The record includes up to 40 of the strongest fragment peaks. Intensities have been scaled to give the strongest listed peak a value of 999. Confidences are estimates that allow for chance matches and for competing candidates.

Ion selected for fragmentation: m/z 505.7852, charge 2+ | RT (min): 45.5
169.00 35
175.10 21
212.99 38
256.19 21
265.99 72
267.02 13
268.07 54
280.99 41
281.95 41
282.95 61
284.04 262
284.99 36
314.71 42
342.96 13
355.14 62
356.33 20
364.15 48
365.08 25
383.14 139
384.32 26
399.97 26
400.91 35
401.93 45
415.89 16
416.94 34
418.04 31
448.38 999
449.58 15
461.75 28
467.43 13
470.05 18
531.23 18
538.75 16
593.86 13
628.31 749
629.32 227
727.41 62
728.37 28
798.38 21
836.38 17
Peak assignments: 175.10 y1 +R, 628.31 y5, 314.71 y5^2, 727.41 y6 +V, 364.15 y6^2, 798.38 y7 +A, 448.38 y8^2 +P, 212.99 b2 +DP, 284.04 b3 +A, 383.14 b4 +V, 836.38 b8, 256.19 a3, 384.32 b4 isotope, 629.32 y5 isotope, 728.37 y6 isotope
Assignment: DPAVPIKDR 0.99
Modified residues: none
Formula: C44H75N13O14
Explained intensity: 78%
Cleavages seen: 5 of 8
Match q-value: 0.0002
Protein's organism: Schizosaccharomyces pombe
Measured neutral mass: 1009.556 Da
Order not shown by the fragments: P5-D8

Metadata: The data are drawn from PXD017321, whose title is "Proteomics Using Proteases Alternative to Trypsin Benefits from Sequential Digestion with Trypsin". Species sampled: Schizosaccharomyces pombe OY26. Conditions of this sample: strain: oy26; material: whole cell lysate; extract: in-gel digest with AspN. The protease used was Asp-N. Spectra were acquired by CID fragmentation; the instrument was LTQ Orbitrap Elite. Low-resolution MS/MS; allow 0.5 m/z on fragment masses.